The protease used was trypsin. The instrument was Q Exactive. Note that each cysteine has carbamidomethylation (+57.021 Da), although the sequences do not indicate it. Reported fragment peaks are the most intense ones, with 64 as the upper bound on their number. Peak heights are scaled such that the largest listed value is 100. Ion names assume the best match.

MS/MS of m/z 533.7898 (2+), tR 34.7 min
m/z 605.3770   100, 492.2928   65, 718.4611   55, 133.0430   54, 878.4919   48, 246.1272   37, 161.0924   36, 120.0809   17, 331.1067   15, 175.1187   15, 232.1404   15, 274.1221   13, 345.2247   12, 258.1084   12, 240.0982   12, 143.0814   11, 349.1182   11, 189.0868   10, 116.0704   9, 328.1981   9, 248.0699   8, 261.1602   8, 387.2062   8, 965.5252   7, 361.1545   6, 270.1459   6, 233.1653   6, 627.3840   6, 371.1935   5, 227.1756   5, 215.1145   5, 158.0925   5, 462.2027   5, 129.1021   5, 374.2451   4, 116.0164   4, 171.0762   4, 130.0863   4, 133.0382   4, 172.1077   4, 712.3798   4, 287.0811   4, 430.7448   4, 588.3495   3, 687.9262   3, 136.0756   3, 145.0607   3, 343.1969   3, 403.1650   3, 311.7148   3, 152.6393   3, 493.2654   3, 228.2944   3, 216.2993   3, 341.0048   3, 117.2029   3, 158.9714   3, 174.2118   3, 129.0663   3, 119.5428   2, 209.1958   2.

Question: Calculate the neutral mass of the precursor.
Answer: Taking the proton mass 1.00728 off the m/z and then multiplying by 2 gives 1065.565 Da.

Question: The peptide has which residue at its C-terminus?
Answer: Arginine [R].

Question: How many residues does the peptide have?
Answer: 9 residues in total.

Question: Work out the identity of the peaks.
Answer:
- y1, 175.12
- y2, 232.14
- y3, 345.22
- y4, 492.29
- y5, 605.38
- y6, 718.46
- y7, 878.49
- y8, 965.53
- b2, 189.09
- b3, 349.12
- b4, 462.20
- y1-NH3, 158.09
- y2-NH3, 215.11
- y3-NH3, 328.20
- y5-NH3, 588.35
- b2-H2O, 171.08
- b3-H2O, 331.11
- a2, 161.09
- internal-LL, 227.18
- internal-LF-CO, 233.17
- internal-CL-CO, 246.13
- internal-SC, 248.07
- internal-LF, 261.16
- internal-CL, 274.12
- internal-SCL, 361.15
- internal-LLF, 374.25
- internal-CLL, 387.21
- Imm-F, 120.08
- Imm-C(cam), 133.04

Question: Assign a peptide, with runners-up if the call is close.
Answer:
1. TSCLLFLGR (confident, 99%)

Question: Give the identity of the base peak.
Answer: The peak at m/z 605.3770 is y5: the last 5 residues (LFLGR), charge 1+.

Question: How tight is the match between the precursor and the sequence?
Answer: The m/z should be 533.7893 in theory, so the error is +0.9 ppm.

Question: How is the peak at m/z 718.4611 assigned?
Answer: The peak at m/z 718.4611 belongs to y6, i.e. the last 6 residues (LLFLGR), charge 1+.

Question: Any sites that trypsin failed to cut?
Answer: No, none.